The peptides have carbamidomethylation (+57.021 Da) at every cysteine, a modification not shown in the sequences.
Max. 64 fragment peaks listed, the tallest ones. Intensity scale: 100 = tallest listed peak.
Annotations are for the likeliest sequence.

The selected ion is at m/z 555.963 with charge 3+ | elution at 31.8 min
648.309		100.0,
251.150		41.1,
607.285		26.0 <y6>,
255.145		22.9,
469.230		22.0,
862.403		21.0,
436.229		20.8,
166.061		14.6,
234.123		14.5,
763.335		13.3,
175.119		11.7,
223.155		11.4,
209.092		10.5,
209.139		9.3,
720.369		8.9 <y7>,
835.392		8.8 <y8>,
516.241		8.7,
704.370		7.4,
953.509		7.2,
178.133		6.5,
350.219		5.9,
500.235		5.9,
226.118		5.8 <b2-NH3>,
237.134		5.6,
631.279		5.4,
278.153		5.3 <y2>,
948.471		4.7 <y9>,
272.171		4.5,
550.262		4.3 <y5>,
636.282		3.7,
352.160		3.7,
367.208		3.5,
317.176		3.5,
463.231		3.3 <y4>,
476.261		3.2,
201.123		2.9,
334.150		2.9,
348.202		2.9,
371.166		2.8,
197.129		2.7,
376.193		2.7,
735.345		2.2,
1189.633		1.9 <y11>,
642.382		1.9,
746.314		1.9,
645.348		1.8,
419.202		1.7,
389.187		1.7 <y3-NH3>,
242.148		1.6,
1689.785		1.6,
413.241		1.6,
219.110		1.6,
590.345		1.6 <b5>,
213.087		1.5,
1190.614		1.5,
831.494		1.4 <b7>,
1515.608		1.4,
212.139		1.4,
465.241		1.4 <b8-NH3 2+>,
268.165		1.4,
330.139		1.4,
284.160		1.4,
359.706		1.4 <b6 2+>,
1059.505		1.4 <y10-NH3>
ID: NKPHIQLDIGSGQMK
Posterior probability: 99%
Elemental formula: C71H120N22O22S; Calculated mass: 1664.8668 Da; Bonds covered: 9 of 14; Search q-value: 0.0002; Neutral mass: 1664.867 Da; Residues the ladder does not order: N1-H4, G12-Q13, M14-K15
Likely interfering peptide: LHVDPDNFR (2+, m/z 556.78): y1 175.119, b2 251.150, b3 350.219, y3 436.229, y5 648.309, y6 763.335, y7 862.403

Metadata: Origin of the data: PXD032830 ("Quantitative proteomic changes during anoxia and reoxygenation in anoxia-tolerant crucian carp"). Recorded for this sample: organism: Carassius carassius. The enzyme used for digestion was trypsin. For these measurements the instrument was Q Exactive.